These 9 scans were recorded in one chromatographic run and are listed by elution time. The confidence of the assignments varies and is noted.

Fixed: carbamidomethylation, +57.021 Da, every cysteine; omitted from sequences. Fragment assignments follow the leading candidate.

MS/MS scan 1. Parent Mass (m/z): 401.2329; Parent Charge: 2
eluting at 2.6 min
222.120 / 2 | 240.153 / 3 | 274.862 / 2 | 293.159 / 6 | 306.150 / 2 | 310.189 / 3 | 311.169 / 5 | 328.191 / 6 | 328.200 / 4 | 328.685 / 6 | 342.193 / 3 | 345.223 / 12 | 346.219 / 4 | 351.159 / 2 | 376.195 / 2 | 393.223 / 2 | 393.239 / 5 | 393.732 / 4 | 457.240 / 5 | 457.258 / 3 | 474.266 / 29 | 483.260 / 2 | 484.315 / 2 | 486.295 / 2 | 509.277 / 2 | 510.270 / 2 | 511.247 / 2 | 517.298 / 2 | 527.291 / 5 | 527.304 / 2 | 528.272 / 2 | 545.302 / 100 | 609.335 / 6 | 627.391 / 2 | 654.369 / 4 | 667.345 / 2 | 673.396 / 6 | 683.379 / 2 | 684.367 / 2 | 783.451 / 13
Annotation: y_3 (345.22); y_4 (474.27); y_5 (545.30); y_6 (673.40); b_3 (328.20); b_4 (457.24); b_5 (528.27); y_5-H2O (527.29); y_6-NH3++ (328.69); b_3-H2O (310.19); b_3-NH3 (311.17); b_5-H2O (510.27); b_5-NH3 (511.25); b_6-H2O (609.34)
Call: QKAEAVR 99%
Precursor error: +1.0 ppm | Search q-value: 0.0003

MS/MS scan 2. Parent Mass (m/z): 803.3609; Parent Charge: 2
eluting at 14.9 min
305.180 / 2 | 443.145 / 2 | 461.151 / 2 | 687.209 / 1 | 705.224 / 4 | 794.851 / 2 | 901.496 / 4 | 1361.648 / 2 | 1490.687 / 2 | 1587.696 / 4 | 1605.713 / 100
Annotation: y_3 (305.18); y_8 (901.50); y_12 (1361.65); y_13 (1490.69); b_4 (461.15); b_6 (705.22); b_4-H2O (443.15); b_6-H2O (687.21); p-NH3++ (794.85); p (1605.71)
Call: DESEEDPKEIEASK 90%
Precursor error: +1.2 ppm | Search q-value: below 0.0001

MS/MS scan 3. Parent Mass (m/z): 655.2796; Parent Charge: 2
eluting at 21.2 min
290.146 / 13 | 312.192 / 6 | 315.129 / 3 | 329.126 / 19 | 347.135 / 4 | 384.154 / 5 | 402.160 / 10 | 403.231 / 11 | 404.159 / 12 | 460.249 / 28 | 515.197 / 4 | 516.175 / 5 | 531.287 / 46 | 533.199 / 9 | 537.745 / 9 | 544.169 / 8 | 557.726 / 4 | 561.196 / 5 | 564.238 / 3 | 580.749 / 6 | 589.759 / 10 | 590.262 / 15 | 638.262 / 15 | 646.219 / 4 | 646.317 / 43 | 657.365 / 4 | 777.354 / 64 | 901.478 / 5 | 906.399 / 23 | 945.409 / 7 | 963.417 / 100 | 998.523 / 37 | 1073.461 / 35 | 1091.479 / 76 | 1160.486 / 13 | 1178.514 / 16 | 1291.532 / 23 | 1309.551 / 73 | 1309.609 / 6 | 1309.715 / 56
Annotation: y_2 (290.15); y_3 (403.23); y_4 (460.25); y_5 (531.29); y_6 (646.32); y_7 (777.35); y_8 (906.40); y_9 (963.42); y_10 (1091.48); y_11 (1178.51); y_11++ (589.76); b_3 (347.14); b_4 (404.16); b_5 (533.20); y_9-H2O (945.41); y_10-H2O (1073.46); y_11-H2O (1160.49); y_11-H2O++ (580.75); b_3-H2O (329.13); b_5-H2O (515.20); b_5-NH3 (516.18); p (1309.55); int. QGE (315.13); int. SQGE (402.16); y_11++ isotope (590.26)
Call: MSQGEMDAGLDR 99%
Precursor error: +0.6 ppm | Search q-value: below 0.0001

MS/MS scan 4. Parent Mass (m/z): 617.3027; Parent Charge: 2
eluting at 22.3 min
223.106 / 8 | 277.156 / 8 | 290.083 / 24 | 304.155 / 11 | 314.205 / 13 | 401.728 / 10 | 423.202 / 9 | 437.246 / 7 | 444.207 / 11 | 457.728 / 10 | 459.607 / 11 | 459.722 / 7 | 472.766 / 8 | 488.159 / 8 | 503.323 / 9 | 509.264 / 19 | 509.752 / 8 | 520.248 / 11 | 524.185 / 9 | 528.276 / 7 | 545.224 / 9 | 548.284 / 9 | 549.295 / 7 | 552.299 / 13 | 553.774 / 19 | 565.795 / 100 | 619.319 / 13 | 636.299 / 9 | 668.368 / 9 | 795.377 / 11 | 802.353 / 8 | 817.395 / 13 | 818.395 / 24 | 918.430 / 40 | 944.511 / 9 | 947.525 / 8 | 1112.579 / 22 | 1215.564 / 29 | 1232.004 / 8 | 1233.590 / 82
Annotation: y_4 (552.30); y_6++ (401.73); y_7++ (437.25); y_8 (944.51); y_8++ (472.77); b_2 (290.08); b_7 (795.38); y_9-H2O++ (528.28); p (1233.59)
Call: CEAAIHLYEK 90%
Precursor error: +4.0 ppm | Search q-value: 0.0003

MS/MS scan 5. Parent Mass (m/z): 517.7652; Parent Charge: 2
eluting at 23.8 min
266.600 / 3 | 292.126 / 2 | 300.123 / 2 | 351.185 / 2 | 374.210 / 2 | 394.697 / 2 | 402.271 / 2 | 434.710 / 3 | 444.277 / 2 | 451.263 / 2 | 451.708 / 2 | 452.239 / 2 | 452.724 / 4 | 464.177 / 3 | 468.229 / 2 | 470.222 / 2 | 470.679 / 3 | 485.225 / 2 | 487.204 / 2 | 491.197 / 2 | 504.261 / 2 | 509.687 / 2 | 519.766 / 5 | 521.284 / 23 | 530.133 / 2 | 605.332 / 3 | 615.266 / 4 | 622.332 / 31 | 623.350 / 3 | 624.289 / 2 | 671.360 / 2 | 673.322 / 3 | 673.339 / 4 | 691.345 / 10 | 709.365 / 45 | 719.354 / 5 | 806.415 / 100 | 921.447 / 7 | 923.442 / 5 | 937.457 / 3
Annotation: y_4 (521.28); y_5 (622.33); y_6 (709.37); y_7 (806.42); y_8 (921.45); y_4-NH3 (504.26)
Call: IDPSTFQAR 99%
Precursor error: -3.3 ppm | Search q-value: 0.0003

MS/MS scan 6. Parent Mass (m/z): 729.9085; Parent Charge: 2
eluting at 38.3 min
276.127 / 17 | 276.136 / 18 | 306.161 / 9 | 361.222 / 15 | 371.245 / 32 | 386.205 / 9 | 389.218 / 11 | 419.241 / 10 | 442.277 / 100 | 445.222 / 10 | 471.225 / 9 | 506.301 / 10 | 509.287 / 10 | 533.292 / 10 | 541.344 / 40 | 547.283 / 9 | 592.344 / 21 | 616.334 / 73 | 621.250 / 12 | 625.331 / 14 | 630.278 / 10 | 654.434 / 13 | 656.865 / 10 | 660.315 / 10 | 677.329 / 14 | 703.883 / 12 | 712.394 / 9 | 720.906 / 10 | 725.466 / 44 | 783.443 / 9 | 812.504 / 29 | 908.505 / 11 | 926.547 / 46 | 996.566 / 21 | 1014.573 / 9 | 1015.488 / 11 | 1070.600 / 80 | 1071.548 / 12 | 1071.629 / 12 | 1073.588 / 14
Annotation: y_3 (371.25); y_4 (442.28); y_5 (541.34); y_6 (654.43); y_7 (725.47); y_8 (812.50); y_9 (926.55); y_11 (1070.60); y_12++ (592.34); b_3 (276.14); b_4 (389.22); y_10-NH3 (996.57); y_13-H2O++ (656.87); b_7-NH3 (630.28); b_12-NH3 (1071.55); a_4 (361.22); p-H2O++ (720.91); int. NSAL (386.21)
Call: GAFIGSNSALVAPVR 99%
Precursor error: +2.3 ppm | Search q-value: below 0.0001

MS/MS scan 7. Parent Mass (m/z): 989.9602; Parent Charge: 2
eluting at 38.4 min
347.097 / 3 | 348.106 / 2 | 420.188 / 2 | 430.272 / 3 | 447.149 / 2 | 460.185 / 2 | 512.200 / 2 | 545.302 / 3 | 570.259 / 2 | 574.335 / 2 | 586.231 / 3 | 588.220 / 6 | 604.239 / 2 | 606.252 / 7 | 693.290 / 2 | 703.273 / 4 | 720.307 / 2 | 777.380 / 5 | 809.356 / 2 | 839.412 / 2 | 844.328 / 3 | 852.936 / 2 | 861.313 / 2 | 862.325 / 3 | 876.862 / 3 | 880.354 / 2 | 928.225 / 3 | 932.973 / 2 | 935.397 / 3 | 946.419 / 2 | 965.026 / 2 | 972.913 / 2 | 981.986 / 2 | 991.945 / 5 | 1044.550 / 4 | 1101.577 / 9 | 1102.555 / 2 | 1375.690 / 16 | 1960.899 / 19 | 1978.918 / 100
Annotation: y_5 (574.34); y_12 (1375.69); b_3 (347.10); b_4 (460.19); b_6 (604.24); b_6-H2O (586.23); p (1978.92)
Call: CDALGSPPYSEIDGQLTR 60% / something else 40%

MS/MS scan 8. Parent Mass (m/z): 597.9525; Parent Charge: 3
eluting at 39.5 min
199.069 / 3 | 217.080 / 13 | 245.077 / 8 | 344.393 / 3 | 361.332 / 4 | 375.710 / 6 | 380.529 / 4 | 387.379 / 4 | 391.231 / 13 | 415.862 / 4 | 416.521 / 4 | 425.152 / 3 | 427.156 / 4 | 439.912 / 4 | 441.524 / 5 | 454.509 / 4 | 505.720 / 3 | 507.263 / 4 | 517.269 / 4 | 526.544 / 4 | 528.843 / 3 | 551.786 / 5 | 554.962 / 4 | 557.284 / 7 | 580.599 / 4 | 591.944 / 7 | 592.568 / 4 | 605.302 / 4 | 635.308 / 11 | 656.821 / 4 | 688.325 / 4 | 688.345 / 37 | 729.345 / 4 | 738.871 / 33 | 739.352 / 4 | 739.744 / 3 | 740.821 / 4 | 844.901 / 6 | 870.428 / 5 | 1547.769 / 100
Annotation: y_3 (391.23); y_5 (635.31); y_12++ (688.35); y_13++ (738.87); y_14 (1547.77); b_2 (245.08); a_2 (217.08); p-H2O+++ (591.94)
Call: DEATGDRLDALEDPFK 90%
Precursor error: +1.9 ppm | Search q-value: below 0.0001

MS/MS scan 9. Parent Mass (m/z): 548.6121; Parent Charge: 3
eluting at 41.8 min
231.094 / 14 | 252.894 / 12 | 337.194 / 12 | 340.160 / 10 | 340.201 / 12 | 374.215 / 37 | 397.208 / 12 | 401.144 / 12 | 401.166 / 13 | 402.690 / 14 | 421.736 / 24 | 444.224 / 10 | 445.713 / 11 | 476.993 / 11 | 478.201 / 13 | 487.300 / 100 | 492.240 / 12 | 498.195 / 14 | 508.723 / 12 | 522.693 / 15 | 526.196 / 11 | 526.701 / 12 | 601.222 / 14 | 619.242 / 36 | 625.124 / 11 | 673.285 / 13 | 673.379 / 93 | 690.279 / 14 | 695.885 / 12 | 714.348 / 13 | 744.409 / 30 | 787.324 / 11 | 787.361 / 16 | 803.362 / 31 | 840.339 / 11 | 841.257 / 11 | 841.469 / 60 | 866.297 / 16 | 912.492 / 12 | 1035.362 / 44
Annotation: y_3 (374.22); y_4 (487.30); y_5 (673.38); y_5++ (337.19); y_6 (744.41); y_7 (841.47); b_8 (803.36); b_4-H2O (397.21)
Call: AITEEMGAPAWLAQR 90%
Precursor error: +0.5 ppm | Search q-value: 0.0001

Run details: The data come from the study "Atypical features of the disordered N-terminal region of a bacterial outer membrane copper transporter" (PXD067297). Organism(s): Caulobacter vibrioides NA1000. Sample conditions: strain: NA1000; medium: PYE. Enzymatic digestion was performed using trypsin. Spectrometer: timsTOF Pro.